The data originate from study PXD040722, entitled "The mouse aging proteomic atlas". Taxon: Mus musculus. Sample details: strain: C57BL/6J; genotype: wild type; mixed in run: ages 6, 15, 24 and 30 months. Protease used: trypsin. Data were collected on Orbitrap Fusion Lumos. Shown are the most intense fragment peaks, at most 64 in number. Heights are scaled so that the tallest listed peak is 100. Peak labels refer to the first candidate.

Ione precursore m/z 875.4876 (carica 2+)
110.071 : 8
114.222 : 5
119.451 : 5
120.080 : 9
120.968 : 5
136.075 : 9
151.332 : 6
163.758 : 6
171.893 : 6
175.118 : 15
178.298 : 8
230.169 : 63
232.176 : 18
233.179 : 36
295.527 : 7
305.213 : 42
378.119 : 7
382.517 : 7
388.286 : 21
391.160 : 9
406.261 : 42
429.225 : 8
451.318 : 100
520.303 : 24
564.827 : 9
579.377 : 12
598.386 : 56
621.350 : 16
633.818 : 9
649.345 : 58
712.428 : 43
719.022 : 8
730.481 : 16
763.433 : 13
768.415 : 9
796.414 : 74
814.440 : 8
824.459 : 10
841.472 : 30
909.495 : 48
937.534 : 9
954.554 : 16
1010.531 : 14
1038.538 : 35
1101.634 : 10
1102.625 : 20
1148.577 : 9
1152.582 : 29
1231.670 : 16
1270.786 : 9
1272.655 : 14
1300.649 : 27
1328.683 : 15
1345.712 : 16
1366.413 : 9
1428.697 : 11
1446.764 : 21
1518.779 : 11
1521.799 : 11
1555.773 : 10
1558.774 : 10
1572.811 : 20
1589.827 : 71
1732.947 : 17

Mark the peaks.
451.318 y1, 598.386 y2, 712.428 y3, 841.472 y4, 954.554 y5, 406.261 b1, 520.303 b2, 649.345 b3, 796.414 b4, 909.495 b5, 1038.538 b6, 1152.582 b7, 937.534 y5-NH3, 621.350 a3, 768.415 a4, 391.160 NEF internal, 120.080 imm(F), 305.213 whole tag

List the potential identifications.
[TMTpro]-TNEFLENFK[TMTpro]
P(correct): 0.99
Runners-up: n/a

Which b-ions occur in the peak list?
b1, b2, b3, b4, b5, b6 and b7.

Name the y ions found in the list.
y1, y2, y3, y4 and y5.

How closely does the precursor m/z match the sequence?
A theoretical m/z of 875.4870 puts the error at +0.7 ppm.